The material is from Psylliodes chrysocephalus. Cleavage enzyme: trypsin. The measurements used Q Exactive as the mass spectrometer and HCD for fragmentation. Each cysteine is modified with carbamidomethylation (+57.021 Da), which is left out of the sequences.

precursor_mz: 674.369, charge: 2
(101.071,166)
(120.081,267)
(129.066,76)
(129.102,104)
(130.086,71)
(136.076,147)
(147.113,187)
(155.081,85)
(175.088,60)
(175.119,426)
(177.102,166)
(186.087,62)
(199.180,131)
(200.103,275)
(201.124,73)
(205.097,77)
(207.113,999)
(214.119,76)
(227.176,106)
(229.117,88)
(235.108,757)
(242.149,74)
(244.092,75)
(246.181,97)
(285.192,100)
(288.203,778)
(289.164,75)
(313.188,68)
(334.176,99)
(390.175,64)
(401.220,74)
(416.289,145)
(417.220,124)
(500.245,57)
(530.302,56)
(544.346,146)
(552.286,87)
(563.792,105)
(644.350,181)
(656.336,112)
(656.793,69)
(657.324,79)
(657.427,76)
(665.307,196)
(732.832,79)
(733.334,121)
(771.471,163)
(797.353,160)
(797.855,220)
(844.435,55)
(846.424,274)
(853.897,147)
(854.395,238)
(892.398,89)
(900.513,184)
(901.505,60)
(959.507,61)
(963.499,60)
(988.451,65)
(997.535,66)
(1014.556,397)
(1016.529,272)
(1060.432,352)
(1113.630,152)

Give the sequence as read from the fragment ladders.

The 2+ precursor at m/z 674.369 corresponds to a neutral mass of 1346.723 Da.

Starting from water plus a proton (19.018), the y series reads from the C-terminus:
y1 147.113: +128.095 = K
y2 246.181: +99.068 = V
y4 416.289: +170.108 = tentatively A + V, or G + L/I, order unknown
y5 544.346: +128.057 = Q
y6 657.427: +113.081 = L/I
y7 771.471: +114.044 = N
y8 900.513: +129.042 = E
y9 1014.556: +114.043 = N
y10 1113.630: +99.074 = V
Last y ion to MH+: 234.10 = tentatively A + Y, or F + S, or H + P, order unknown

b ions: N-terminus first, starting mass one proton (1.007):
b2 235.108: +234.101 = tentatively A + Y, or F + S, or H + P, order unknown
b3 334.176: +99.068 = V

From these steps alone: [gap 234.101]VNENLQ[gap 170.108]VK. I and L are not distinguished.

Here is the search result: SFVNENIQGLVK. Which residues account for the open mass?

- SF: calculated 234.100, observed 234.101
- GL: calculated 170.106, observed 170.108
Its calculated mass is 1346.719 Da, and the precursor gives 1346.723.

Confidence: high
Assignments:
101.07 → immonium Q
120.08 → immonium F
129.10 → y1-H2O
130.09 → y1-NH3
147.11 → y1
207.11 → a2
235.11 → b2
246.18 → y2
334.18 → b3
416.29 → y4
544.35 → y5
657.43 → y6
771.47 → y7
900.51 → y8
997.54 → y9-NH3
1014.56 → y9
1113.63 → y10